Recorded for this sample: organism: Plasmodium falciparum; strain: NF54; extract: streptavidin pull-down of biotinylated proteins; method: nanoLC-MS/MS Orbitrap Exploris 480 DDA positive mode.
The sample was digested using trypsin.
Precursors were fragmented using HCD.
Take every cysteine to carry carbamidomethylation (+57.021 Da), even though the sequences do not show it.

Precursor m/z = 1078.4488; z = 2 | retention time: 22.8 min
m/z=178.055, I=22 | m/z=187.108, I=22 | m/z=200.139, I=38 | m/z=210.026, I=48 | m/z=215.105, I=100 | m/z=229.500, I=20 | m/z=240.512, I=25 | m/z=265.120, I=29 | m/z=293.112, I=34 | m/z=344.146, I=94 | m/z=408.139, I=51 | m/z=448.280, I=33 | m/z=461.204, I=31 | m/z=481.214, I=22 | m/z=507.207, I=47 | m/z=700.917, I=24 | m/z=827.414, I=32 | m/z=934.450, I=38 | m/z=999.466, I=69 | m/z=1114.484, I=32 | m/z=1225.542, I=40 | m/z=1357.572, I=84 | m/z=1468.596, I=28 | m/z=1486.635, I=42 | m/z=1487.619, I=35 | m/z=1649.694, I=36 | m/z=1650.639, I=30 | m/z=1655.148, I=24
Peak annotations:
448.280: y4+
827.414: y7+
999.466: y9+
1114.484: y10+
1357.572: y12+
1486.635: y13+
1649.694: y14+
215.105: b2+
344.146: b3+
507.207: b4+
1225.542: y11-NH3+
1468.596: y13-H2O+
187.108: a2+
265.120: internal TY
293.112: internal EY
408.139: internal DEY
Candidates:
1. VDEYYEDQDGDTYDSTIK - firm
Modified residues: none
Elemental formula: C92H130N20O40
Precursor mass error: +3.6 ppm
Share of listed intensity explained: 68%
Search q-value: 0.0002